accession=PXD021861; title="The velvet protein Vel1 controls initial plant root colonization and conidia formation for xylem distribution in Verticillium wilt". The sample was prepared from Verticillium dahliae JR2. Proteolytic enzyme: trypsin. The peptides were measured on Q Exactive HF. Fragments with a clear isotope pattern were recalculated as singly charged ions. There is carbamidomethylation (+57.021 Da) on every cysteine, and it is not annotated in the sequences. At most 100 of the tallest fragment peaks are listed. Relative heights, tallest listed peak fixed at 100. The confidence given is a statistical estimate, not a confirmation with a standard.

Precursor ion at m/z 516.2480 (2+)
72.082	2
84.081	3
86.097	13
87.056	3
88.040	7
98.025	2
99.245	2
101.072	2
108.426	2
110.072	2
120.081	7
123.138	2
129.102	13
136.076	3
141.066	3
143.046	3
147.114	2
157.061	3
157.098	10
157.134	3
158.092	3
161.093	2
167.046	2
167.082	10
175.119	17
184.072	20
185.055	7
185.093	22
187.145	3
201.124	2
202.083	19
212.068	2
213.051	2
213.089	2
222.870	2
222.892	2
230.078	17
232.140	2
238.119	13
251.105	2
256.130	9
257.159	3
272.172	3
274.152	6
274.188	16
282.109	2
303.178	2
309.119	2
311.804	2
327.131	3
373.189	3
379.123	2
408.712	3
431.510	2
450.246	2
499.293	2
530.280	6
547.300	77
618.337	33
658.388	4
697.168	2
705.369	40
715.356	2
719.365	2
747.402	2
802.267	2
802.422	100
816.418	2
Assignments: 87.056 a1; 88.040 imm(D); 101.072 imm(Q); 120.081 imm(F); 157.098 internal PS-CO; 158.092 y1-NH3; 167.082 internal PS-H2O; 175.119 y1; 185.093 internal PS; 202.083 a2; 212.068 b2-H2O; 213.051 b2-NH3; 213.089 internal DP; 230.078 b2; 238.119 internal PSA-H2O; 256.130 internal PSA; 274.152 y4²⁺; 303.178 y2; 309.119 b3-H2O; 327.131 b3; 373.189 internal PFQ; 450.246 y3; 547.300 y4; 618.337 y5; 705.369 y6; 802.422 y7
Ranked matches:
#1 NDPSAPFQR	confident, 99%
Chemical formula: C44H66N14O15
Mass error: -1.7 ppm
Explained intensity: 72%
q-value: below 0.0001
Precursor neutral mass: 1030.481 Da
Stretches of unproven order: N1-D2